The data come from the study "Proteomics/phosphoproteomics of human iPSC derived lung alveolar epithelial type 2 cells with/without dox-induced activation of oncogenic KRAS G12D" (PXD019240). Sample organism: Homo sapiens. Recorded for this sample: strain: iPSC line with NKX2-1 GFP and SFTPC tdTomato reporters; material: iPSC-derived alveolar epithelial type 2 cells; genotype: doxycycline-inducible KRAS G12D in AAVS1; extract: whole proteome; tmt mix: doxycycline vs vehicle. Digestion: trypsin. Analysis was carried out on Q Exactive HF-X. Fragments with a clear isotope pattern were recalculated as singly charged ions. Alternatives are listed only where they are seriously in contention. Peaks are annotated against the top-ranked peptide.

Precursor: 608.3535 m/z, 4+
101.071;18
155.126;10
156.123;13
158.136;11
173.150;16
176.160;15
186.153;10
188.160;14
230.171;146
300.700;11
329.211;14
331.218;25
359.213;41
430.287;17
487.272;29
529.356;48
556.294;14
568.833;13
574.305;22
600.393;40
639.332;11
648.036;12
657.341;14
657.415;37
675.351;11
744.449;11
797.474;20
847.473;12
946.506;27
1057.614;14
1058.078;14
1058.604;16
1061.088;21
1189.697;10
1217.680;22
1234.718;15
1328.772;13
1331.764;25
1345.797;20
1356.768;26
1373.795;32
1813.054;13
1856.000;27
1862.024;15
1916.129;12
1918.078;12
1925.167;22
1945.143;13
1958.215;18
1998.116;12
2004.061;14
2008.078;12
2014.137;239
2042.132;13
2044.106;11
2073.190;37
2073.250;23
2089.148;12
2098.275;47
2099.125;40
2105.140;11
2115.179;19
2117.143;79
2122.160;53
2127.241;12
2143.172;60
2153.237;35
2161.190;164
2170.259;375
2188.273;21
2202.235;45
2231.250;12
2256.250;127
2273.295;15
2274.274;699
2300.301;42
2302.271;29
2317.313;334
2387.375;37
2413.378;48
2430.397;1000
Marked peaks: 101.071 -> Q immonium; 230.171 -> cleaved tag; 331.218 -> a1; 359.213 -> b1; 487.272 -> b2; 556.294 -> b3-H2O; 574.305 -> b3; 657.341 -> b4-H2O; 675.351 -> b4; 847.473 -> y5; 1057.614 -> y7; 1189.697 -> a7; 1217.680 -> b7; 1345.797 -> a8; 1356.768 -> b8-NH3; 1373.795 -> b8; 2153.237 -> b13-NH3; 2170.259 -> b13; 2430.397 -> p
Plausible peptides:
#1 [TMT6plex]-EQSTGQK[TMT6plex]RPLK[TMT6plex]NDEL, 90%
Modified residues: a TMT 6/10/11-plex tag on the N-terminus, a TMT 6/10/11-plex tag on K7 and a TMT 6/10/11-plex tag on K11 | Monoisotopic mass: 2429.3847 Da | Bonds covered: 8 of 14 | Taxon: Homo sapiens | Precursor neutral mass: 2429.385 Da | Residues whose order the peaks leave open: G5-K7, P9-L10, K11-D13, E14-L15